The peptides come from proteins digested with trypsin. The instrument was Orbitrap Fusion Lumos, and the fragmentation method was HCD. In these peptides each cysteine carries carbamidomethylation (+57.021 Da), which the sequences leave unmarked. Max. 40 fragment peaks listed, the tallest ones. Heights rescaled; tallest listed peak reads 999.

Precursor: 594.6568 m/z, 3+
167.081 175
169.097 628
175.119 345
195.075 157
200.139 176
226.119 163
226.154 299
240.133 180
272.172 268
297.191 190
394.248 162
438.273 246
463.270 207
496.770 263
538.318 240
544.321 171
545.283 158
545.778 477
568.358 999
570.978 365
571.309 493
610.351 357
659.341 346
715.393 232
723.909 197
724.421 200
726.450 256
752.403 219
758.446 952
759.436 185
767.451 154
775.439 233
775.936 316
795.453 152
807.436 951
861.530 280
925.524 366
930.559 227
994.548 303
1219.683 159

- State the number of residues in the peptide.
  The peptide is 16 residues long.

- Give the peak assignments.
  m/z 169.097: b2
m/z 175.119: y1
m/z 200.139: int(AK)
m/z 226.154: int(KP)
m/z 272.172: y2
m/z 297.191: int(PAK)
m/z 394.248: int(PPAK)
m/z 463.270: y8^2
m/z 544.321: b6-H2O
m/z 568.358: y5
m/z 570.978: y15^3
m/z 571.309: y15^3 13C
m/z 610.351: y11-H3PO4^2
m/z 659.341: y11^2
m/z 715.393: y6
m/z 758.446: y14-H3PO4^2
m/z 775.439: y14-CH4SO^2
m/z 775.936: y14-CH4SO^2 13C
m/z 807.436: y14^2
m/z 861.530: y8-CH4SO
m/z 925.524: y8
m/z 994.548: y9-H3PO4

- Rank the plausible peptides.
  APPAKPKS(+79.97)PLM(+15.99)PAKPR
Conf.: 99%